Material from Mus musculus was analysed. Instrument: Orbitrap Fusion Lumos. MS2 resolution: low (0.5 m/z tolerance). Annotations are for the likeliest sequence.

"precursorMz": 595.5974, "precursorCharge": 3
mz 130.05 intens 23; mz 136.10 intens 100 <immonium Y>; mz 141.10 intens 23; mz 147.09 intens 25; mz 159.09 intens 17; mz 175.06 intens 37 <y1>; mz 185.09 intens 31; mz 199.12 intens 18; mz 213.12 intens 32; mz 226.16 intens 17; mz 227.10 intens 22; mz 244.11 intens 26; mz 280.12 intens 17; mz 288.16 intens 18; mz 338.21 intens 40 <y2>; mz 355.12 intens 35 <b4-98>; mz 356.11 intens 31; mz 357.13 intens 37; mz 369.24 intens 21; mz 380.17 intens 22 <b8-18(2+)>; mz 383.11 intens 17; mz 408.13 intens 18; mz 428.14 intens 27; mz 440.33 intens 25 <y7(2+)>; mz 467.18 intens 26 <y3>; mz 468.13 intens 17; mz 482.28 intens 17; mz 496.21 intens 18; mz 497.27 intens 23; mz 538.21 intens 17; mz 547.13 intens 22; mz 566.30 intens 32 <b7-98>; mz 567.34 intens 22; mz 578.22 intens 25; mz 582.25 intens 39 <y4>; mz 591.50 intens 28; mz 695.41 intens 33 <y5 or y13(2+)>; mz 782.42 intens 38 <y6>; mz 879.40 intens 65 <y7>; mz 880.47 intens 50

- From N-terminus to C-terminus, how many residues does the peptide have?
  A total of 16 residues.

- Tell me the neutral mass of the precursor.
  Neutral mass = 3 × (m/z − 1.00728) = 1783.770 Da.

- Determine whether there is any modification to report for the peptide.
  Yes, the peptide bears phosphorylation on S1.

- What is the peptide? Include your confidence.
  S[Phospho]VEGPGGLEPSLDEYR
Reliability: almost certain, 99%